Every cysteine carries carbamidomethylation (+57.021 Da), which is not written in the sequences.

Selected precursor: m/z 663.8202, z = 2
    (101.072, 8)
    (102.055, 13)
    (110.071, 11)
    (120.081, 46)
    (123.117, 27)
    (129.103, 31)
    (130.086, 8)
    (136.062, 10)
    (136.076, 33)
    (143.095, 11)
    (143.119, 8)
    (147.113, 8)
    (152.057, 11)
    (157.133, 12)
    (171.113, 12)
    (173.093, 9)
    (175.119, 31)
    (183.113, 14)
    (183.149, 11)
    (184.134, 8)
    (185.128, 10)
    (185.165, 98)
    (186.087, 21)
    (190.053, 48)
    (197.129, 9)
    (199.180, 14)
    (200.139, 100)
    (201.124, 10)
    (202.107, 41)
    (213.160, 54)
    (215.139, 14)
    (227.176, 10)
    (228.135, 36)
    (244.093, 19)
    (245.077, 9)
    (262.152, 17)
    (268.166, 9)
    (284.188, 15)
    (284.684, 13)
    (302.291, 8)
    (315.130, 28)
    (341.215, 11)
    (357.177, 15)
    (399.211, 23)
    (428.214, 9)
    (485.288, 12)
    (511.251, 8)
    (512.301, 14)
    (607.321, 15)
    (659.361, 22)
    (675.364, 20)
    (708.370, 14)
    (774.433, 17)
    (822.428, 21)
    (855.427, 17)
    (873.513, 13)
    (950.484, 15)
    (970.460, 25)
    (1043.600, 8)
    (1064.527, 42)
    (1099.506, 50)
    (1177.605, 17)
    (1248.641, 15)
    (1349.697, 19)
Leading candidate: NIEDFTGFLDR - 99%
Calculated monoisotopic mass: 1325.6252 Da
Precursor error: +0.5 ppm
Matched intensity: 28%
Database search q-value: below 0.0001
Organism: Ectocarpus siliculosus
Ions assigned:
    (101.072, 8) <?>
    (102.055, 13) <imm. E>
    (110.071, 11) <?>
    (120.081, 46) <imm. F>
    (123.117, 27) <?>
    (129.103, 31) <?>
    (130.086, 8) <?>
    (136.062, 10) <?>
    (136.076, 33) <?>
    (143.095, 11) <?>
    (143.119, 8) <?>
    (147.113, 8) <?>
    (152.057, 11) <?>
    (157.133, 12) <?>
    (171.113, 12) <?>
    (173.093, 9) <?>
    (175.119, 31) <y1>
    (183.113, 14) <?>
    (183.149, 11) <?>
    (184.134, 8) <?>
    (185.128, 10) <?>
    (185.165, 98) <?>
    (186.087, 21) <?>
    (190.053, 48) <?>
    (197.129, 9) <?>
    (199.180, 14) <?>
    (200.139, 100) <a2>
    (201.124, 10) <?>
    (202.107, 41) <?>
    (213.160, 54) <?>
    (215.139, 14) <?>
    (227.176, 10) <?>
    (228.135, 36) <b2>
    (244.093, 19) <?>
    (245.077, 9) <?>
    (262.152, 17) <?>
    (268.166, 9) <?>
    (284.188, 15) <?>
    (284.684, 13) <?>
    (302.291, 8) <?>
    (315.130, 28) <?>
    (341.215, 11) <?>
    (357.177, 15) <b3>
    (399.211, 23) <?>
    (428.214, 9) <y7^2>
    (485.288, 12) <?>
    (511.251, 8) <?>
    (512.301, 14) <?>
    (607.321, 15) <y5>
    (659.361, 22) <?>
    (675.364, 20) <?>
    (708.370, 14) <y6>
    (774.433, 17) <?>
    (822.428, 21) <?>
    (855.427, 17) <y7>
    (873.513, 13) <?>
    (950.484, 15) <?>
    (970.460, 25) <y8>
    (1043.600, 8) <?>
    (1064.527, 42) <?>
    (1099.506, 50) <y9>
    (1177.605, 17) <?>
    (1248.641, 15) <?>
    (1349.697, 19) <?>
Probably co-isolated: VLANELTAINQYFLHSR, charge 3, m/z 663.69; its peaks: b2 213.160, y2 262.152, y3 399.211, y5 659.361, y6 822.428, y7 950.484, y8 1064.527, y9 1177.605, y10 1248.641, y11 1349.697

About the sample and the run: The material is from Ectocarpus siliculosus. Experimental condition: strain: Ec32; material: histones from isolated nuclei; extract: acid-extracted histones, SDS-PAGE gel band, protease digest. The protein sample was treated with trypsin for digestion. Tandem mass spectra were obtained on Q Exactive HF-X by means of HCD fragmentation.